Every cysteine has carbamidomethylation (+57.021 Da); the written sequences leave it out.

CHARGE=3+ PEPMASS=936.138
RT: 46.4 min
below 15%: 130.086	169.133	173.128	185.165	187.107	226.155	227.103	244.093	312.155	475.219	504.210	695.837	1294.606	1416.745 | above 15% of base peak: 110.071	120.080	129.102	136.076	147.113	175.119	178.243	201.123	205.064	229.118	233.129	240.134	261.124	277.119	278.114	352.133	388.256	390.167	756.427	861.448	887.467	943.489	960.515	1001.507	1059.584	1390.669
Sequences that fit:
1. YNLKLDNVVIDEPYENMPAAEAGLK: very likely
Molecular formula: C125H196N30O41S
Calculated monoisotopic mass: 2805.3895 Da
Backbone bonds with an ion: 10 of 24
Order not fixed by the main ion series: Y1-N2, L3-N7, I10-E12, P13-E15, P18-E21, A22-L24
Labelled peaks: y1-H2O (129.102); y1-NH3 (130.086); immonium Y (136.076); y1 (147.113); int(LD-CO) (201.123); int(EP) (227.103); int(LD) (229.118); int(PY-CO) (233.129); int(PAA) (240.134); int(EN) (244.093); int(PY) (261.124); b2 (278.114); y4 (388.256); int(EPY) (390.167); int(PYEN) (504.210); y13^2 (695.837); y8 (756.427); b7 (861.448); y9 (887.467); b8-NH3 (943.489); b8 (960.515); y10 (1001.507); b9 (1059.584); y13 (1390.669); b12 (1416.745)

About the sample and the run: Species: Prevotella intermedia ATCC 25611 = DSM 20706. The sample: strain: ATCC 25611; medium: brain-heart infusion and tryptic soy broth with hemin, vitamin K and cysteine; time: 24 h growth. Enzyme: trypsin. Tandem mass spectra were obtained on Orbitrap Fusion Lumos.